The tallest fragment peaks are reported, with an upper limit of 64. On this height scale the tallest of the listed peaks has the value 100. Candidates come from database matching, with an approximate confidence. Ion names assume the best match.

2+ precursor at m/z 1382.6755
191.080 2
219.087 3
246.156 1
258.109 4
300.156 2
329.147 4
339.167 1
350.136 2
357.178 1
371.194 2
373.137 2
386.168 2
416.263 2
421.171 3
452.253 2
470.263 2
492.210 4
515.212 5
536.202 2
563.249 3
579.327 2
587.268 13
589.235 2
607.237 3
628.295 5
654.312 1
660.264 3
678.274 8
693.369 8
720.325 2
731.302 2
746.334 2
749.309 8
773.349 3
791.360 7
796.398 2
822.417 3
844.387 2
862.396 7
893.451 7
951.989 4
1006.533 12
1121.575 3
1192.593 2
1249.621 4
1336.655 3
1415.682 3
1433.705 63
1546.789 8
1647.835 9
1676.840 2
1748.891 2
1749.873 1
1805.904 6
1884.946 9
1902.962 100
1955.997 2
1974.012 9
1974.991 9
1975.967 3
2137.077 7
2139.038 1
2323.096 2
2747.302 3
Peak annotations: y2 +AR (246.156); y4 +GL (416.263); y5 +Y (579.327); y6 +N (693.369); y7 +E (822.417); y8 +A (893.451); y9 +I (1006.533); y10 +D (1121.575); y11 +A (1192.593); y12 +G (1249.621); y13 +S (1336.655); y14 +P (1433.705); y15 +L (1546.789); y16 +T (1647.835); y17 +T (1748.891); y18 +G (1805.904); y19 +P (1902.962); y19^2+ (951.989); y20 +A (1974.012); y21 +Y (2137.077); b4 (371.194); b7 +AGE (628.295); b8 +Y (791.360); b9 +A (862.396); y14-H2O (1415.682); y19-H2O (1884.946); y20-H2O (1955.997); b8-H2O (773.349); b9-H2O (844.387); internal-AGE (258.109); internal-AID (300.156); internal-GEY (350.136); internal-IDAG (357.178); internal-DAGE (373.137); internal-AGEY (421.171); internal-PGTTL (470.263)
Top hit: AAIDAGEYAPGTTLPSGADIAENYGLAR, probability 0.99
Mods: none | Elemental formula: C120H186N32O43 | Precursor mass error: +0.5 ppm | Matched intensity: 77% | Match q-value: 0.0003 | Neutral mass: 2763.336 Da

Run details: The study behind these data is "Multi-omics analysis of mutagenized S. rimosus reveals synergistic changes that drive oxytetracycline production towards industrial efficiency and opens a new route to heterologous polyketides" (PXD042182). Species sampled: Streptomyces rimosus subsp. rimosus. Sample conditions: material: cells. Digestion protease: trypsin. Mass spectrometer: Q Exactive HF. The software merged each recognised isotope cluster into one peak at charge 1.